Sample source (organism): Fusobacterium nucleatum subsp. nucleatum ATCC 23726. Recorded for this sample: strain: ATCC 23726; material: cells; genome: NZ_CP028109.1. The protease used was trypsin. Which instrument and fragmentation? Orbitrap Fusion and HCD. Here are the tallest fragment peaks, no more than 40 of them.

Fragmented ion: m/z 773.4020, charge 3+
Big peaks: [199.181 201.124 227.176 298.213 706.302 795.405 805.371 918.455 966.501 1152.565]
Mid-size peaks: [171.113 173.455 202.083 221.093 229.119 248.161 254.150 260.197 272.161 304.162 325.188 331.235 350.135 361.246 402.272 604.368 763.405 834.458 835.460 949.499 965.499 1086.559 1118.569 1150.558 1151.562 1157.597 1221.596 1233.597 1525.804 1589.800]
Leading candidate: ILAVTAC(cam)PTGIAHTYM(ox)AEAALK
Chance of being right: 90%
Could also be: none
Mods: carbamidomethylation on C7 and oxidation on M16
Formula: C102H168N26O31S2
Calculated mass: 2317.1810 Da
Error: +1.4 ppm
Share of listed intensity explained: 58%
Cleavages seen: 8 of 21
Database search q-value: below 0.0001
Residues whose order the peaks leave open: V4-C7, P8-I11, H13-E18, L21-K22
Explained peaks:
ion	m/z
b2	227.176
a2	199.181
int. VT	201.124
b3	298.213
y15^2+	795.405
b10-H2O	966.501
y2	260.197
y11-CH4SO	1157.597
y15-CH4SO^2+	763.405
y15-CH4SO	1525.804
y10-CH4SO	1086.559
int. AVT-H2O	254.150
int. AVT	272.161
y11	1221.596
y15	1589.800
y3	331.235
y4	402.272
y9-CH4SO	949.499
y10	1150.558
int. AV	171.113
Probably co-isolated: SNLDSLIVATDDER/2 at m/z 774.38, with b2 202.083, y2 304.162, y6 706.302, y7 805.371, y8 918.455, y10 1118.569, y11 1233.597